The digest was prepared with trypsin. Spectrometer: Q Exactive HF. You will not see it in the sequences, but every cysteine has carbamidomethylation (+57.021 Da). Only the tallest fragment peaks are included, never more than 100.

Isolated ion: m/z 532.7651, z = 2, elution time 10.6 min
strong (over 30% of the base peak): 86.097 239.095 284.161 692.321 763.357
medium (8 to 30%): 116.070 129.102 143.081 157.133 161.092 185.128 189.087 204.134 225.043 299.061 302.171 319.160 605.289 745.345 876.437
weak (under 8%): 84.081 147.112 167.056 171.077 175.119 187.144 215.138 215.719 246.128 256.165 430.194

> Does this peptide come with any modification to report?
None.

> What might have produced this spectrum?
STIASASQDGK, 0.99

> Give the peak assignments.
86.097 -> immonium L/I, 763.357 -> y8, 692.321 -> y7, 284.161 -> b3-H2O, 189.087 -> b2, 605.289 -> y6, 129.102 -> y1-H2O, 161.092 -> a2, 876.437 -> y9, 157.133 -> internal IA-CO, 319.160 -> y3, 302.171 -> b3, 204.134 -> y2, 185.128 -> internal IA, 745.345 -> y8-H2O, 187.144 -> internal TI-CO, 171.077 -> b2-H2O, 147.112 -> y1, 84.081 -> immonium K-NH3, 430.194 -> y4-NH3, 215.138 -> internal TI

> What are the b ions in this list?
b2 and b3.

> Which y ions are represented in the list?
y1, y2, y3, y6, y7, y8 and y9.

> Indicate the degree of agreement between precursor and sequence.
+1.0 ppm, based on a calculated m/z of 532.7646.